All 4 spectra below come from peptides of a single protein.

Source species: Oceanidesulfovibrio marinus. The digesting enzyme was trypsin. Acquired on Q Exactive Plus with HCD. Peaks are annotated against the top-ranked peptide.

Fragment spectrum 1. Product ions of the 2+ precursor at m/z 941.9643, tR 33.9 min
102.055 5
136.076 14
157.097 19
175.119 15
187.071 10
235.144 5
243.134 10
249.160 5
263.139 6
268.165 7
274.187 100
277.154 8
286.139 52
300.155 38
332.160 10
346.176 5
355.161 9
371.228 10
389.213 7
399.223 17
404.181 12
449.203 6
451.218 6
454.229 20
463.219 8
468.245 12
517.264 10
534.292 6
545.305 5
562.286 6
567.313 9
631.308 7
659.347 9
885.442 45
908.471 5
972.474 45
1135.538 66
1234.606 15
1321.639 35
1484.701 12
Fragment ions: y1 = 175.119 | y2 = 274.187 | y3 = 389.213 | y5 = 545.305 | y6 = 659.347 | y8 = 885.442 | y9 = 972.474 | y10 = 1135.538 | y11 = 1234.606 | y12 = 1321.639 | y13 = 1484.701 | b2 = 157.097 | b3 = 286.139 | b4 = 399.223 | b5 = 562.286 | b6-H2O = 631.308 | a4 = 371.228 | a5 = 534.292 | int. GE = 187.071 | int. VY-CO = 235.144 | int. EL = 243.134 | int. LY-CO = 249.160 | int. VY = 263.139 | int. LY = 277.154 | int. GEL = 300.155 | int. GELY = 463.219 | imm. E = 102.055 | imm. Y = 136.076
Candidate peptides:
#1 VGELYSVYSPENGVDVR (0.99)

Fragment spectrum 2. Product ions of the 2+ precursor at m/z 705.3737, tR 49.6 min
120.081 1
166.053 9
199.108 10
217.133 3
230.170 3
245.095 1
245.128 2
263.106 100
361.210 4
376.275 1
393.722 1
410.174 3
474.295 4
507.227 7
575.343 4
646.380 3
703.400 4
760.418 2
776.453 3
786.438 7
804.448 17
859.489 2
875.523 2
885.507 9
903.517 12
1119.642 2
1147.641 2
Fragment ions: y1 = 166.053 | y2 = 263.106 | y3 = 410.174 | y4 = 507.227 | b1 = 361.210 | b2 = 474.295 | b3 = 575.343 | b4 = 646.380 | b5 = 703.400 | b6 = 804.448 | b7 = 903.517 | b9 = 1147.641 | y2-CH4SO = 199.108 | y2-H2O = 245.095 | b6-H2O = 786.438 | b7-H2O = 885.507 | a6 = 776.453 | a7 = 875.523 | a9 = 1119.642 | int. PF-CO = 217.133 | int. PF = 245.128 | imm. F = 120.081 | cleaved tag = 230.170
Candidate peptides:
#1 [+229.1629]-MITAGTVPFPM[+15.9949] (0.99)

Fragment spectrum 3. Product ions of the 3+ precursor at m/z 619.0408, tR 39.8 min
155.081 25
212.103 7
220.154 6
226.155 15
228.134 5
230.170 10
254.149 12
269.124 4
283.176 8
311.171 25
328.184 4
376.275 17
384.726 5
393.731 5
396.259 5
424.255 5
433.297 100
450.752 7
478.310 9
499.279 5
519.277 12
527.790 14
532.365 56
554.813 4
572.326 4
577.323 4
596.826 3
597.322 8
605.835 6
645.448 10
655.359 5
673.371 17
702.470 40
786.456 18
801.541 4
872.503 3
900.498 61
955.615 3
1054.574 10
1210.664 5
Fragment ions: y1 = 376.275 | y2 = 433.297 | y3 = 532.365 | y4 = 645.448 | y5 = 702.470 | y6 = 801.541 | y8 = 955.615 | y8++ = 478.310 | b4 = 572.326 | b5 = 673.371 | b6 = 786.456 | b7 = 900.498 | b9 = 1054.574 | b11 = 1210.664 | b5-H2O = 655.359 | a7 = 872.503 | int. PG = 155.081 | int. NP = 212.103 | int. LN = 228.134 | int. PGV = 254.149 | int. NPG = 269.124 | int. PGVG = 311.171 | int. PGVGL = 424.255 | cleaved tag = 230.170
Candidate peptides:
#1 [+229.1629]-PGSTTLNPGVGLVGK[+229.1629] (0.99)

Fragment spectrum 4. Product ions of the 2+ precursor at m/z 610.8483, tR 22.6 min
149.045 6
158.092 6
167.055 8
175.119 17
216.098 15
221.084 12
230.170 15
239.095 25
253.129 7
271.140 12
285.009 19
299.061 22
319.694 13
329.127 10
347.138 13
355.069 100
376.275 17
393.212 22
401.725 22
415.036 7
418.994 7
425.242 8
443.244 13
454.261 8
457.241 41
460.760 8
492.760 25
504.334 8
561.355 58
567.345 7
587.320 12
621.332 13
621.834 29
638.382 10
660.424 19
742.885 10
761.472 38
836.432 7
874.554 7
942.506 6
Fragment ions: y1 = 376.275 | y2 = 504.334 | y3 = 561.355 | y4 = 660.424 | y5 = 761.472 | y6 = 874.554 | b3 = 216.098 | b4 = 347.138 | b4-H2O = 329.127 | cleaved tag = 230.170
Candidate peptides:
#1 GGTMITVGQK[+229.1629] (0.99)

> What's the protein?
Alkyl hydroperoxide reductase C (DQK91_16965, A0A6P1ZCI2).

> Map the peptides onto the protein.
GGTMITVGQK (36-45), MITAGTVPFPM (128-138), VGELYSVYSPENGVDVR (146-162), PGSTTLNPGVGLVGK (215-229).

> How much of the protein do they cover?
Residues covered: 53; residues in the protein: 241; coverage: 22%.